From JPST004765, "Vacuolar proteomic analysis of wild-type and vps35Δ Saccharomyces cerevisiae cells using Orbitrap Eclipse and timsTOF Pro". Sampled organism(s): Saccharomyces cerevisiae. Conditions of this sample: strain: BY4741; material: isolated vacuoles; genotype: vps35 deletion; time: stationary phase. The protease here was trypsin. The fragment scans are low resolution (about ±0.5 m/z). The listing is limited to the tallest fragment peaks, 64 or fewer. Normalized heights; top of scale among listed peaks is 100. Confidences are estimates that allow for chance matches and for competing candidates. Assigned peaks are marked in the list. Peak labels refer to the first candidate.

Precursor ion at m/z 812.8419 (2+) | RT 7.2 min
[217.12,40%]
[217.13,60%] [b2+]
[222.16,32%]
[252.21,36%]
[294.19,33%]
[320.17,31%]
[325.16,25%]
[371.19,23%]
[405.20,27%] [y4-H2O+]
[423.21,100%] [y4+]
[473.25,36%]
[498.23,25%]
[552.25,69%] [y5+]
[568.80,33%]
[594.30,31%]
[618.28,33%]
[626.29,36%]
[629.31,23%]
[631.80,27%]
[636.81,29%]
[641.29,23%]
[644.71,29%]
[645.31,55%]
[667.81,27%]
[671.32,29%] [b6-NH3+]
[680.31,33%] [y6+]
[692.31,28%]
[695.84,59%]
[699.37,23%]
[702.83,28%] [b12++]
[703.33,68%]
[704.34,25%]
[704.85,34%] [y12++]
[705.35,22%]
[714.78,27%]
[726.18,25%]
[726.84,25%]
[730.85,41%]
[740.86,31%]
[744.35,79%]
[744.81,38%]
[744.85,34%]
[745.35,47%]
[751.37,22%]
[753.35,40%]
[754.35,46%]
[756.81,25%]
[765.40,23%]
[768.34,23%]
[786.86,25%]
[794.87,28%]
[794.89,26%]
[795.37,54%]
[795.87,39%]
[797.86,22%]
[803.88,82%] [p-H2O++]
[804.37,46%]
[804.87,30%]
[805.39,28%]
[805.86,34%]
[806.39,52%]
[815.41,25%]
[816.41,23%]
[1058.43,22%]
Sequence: ESLENDKEQESDTT [99%]
Modifications: none | Mass error: -3.4 ppm | Intensity explained: 20% | Backbone bonds with an ion: 5 of 13 | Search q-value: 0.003 | Source protein: Oxysterol-binding protein homolog 2 (OSH2, Q12451) | Taxon: Saccharomyces cerevisiae | Precursor neutral mass: 1623.669 Da | Peptide ends: one end was not made by the enzyme | Residues whose order the peaks leave open: E1-S2, L3-E8, S11-D12